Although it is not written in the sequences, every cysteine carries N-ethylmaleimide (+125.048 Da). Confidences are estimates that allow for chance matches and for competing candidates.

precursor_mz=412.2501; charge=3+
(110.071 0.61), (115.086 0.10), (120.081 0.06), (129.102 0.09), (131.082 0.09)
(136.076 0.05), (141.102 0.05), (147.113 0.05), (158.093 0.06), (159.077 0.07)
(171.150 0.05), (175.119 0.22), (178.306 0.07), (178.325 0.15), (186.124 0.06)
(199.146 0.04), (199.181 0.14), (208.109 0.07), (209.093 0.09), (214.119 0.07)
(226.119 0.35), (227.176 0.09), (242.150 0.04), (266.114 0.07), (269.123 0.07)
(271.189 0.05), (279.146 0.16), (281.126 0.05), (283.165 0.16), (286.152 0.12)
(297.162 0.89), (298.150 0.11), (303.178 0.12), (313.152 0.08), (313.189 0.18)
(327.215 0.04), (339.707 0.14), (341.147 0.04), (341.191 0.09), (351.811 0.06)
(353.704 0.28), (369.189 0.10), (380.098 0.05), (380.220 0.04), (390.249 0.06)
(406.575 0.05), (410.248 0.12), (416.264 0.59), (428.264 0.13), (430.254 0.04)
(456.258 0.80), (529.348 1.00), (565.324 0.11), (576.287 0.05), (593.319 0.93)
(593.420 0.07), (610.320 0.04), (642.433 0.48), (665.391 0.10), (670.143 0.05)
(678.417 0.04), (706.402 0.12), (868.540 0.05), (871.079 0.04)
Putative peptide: RGLEHLIIQR
Reliability: 0.99
PTMs: none
Elemental formula: C54H95N19O14
Calculated mass: 1233.7306 Da
Mass error: -1.7 ppm
Neutral mass: 1233.728 Da
Matched peaks: 110.071 is Imm-H, 158.093 is y1-NH3, 175.119 is y1, 199.181 is int(LI-CO), 227.176 is int(LI), 242.150 is int(IQ), 286.152 is y2-NH3, 297.162 is b5++, 303.178 is y2, 327.215 is b3, 353.704 is b6++, 390.249 is y6++, 406.575 is precursor-NH3+++, 410.248 is b7++, 416.264 is y3, 428.264 is a4, 456.258 is b4, 529.348 is y4, 565.324 is a5, 576.287 is b5-NH3, 593.319 is b5, 642.433 is y5, 706.402 is b6

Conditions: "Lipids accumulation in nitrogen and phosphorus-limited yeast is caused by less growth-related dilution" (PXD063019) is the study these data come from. The study covers Yarrowia lipolytica and Rhodotorula toruloides. The proteins were cleaved with trypsin. The technique used to fragment the peptides was HCD.